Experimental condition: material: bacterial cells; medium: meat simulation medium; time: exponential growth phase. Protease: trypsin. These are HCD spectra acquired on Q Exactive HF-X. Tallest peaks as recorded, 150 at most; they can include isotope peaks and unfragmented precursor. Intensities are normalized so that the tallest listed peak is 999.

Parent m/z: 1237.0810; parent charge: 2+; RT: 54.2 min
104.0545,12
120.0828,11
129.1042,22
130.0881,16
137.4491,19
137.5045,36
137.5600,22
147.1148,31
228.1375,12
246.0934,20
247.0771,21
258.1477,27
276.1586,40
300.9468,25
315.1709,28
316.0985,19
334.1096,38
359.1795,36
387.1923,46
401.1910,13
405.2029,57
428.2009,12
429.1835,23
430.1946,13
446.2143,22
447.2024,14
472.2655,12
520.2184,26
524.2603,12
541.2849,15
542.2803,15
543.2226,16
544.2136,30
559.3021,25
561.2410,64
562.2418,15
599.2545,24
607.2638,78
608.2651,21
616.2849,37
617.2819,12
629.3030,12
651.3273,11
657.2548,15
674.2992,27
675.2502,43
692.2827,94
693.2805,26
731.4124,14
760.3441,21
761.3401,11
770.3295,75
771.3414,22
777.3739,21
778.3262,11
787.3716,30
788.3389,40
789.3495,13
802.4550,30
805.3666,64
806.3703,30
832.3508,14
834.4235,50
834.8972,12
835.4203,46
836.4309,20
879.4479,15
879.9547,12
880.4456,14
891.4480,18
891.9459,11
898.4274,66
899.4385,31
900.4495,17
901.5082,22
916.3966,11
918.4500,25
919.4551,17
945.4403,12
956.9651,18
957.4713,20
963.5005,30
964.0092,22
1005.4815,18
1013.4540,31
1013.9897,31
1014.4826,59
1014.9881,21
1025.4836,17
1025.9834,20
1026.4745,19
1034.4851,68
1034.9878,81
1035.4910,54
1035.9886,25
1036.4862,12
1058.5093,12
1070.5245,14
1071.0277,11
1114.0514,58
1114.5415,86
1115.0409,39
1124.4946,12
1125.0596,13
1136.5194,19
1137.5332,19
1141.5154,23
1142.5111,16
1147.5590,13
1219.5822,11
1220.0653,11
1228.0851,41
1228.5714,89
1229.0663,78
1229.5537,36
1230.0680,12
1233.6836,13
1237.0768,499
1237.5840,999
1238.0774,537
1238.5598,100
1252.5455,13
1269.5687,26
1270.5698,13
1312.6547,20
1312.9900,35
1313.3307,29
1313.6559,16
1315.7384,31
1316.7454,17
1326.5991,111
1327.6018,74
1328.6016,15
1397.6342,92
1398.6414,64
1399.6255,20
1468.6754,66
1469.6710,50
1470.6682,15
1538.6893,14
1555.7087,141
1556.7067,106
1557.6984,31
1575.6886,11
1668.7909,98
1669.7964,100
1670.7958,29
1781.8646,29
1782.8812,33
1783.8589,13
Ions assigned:
precursor++ isotope 1237.5840
precursor++ 2nd isotope 1238.0774
precursor++ 1237.0768
y14 1555.7087
y11 1326.5991
y14 isotope 1556.7067
y15 isotope 1669.7964
y15 1668.7909
b6 692.2827
y12 1397.6342
precursor-NH3++ 1228.5714
precursor-NH3++ isotope 1229.0663
y5 607.2638
y6 770.3295
y11 isotope 1327.6018
y7 898.4274
y13 1468.6754
b7 805.3666
y12 isotope 1398.6414
b5 561.2410
y18++ isotope 1014.4826
y20++ 1114.0514
y3 405.2029
y13 isotope 1469.6710
y3-H2O 387.1923
b6-NH3 675.2502
precursor-H2O++ 1228.0851
y2 276.1586
b7-NH3 788.3389
b3 334.1096
internal LNM 359.1795
y16 isotope 1782.8812
y7 isotope 899.4385
y14 2nd isotope 1557.6984
y8 1013.4540
y18++ 1013.9897
y1 147.1148
b7 isotope 806.3703
b5-NH3 544.2136
y16 1781.8646
y15 2nd isotope 1670.7958
internal SLN 315.1709
y2-H2O 258.1477
y10 1269.5687
b6 isotope 693.2805
b8 918.4500
b4-H2O 429.1835
y9 1141.5154
internal SLNM 446.2143
y1-H2O 129.1042
b2 247.0771
y5 isotope 608.2651
a7 777.3739
y18++ 2nd isotope 1014.9881
y17++ isotope 957.4713
internal NM 246.0934
b3-H2O 316.0985
y16++ 891.4480
y17++ 956.9651
b9 1005.4815
y7 2nd isotope 900.4495
b8 isotope 919.4551
b5-H2O 543.2226
y1-NH3 130.0881
y9 isotope 1142.5111
b5 isotope 562.2418
y13 2nd isotope 1470.6682
y11 2nd isotope 1328.6016
y14-NH3 1538.6893
y19++ 1070.5245
b4 447.2024
b7-NH3 isotope 789.3495
y10 isotope 1270.5698
y10-NH3 1252.5455
b11 1147.5590
immonium M 104.0545
y15++ 834.8972
b10-H2O 1058.5093
y9-NH3 1124.4946
internal LNMI 472.2655
internal LN 228.1375
y19++ isotope 1071.0277
y16++ isotope 891.9459
Interpretation: MDSLNMILSAAGQQDKYSDEEK
Est. probability: 99%
Also possible: none close
Error: +13.2 ppm
Intensity explained: 75%
Backbone bonds with an ion: 19 of 21
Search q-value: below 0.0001
Order taken from the database: M1-D2, S18-D19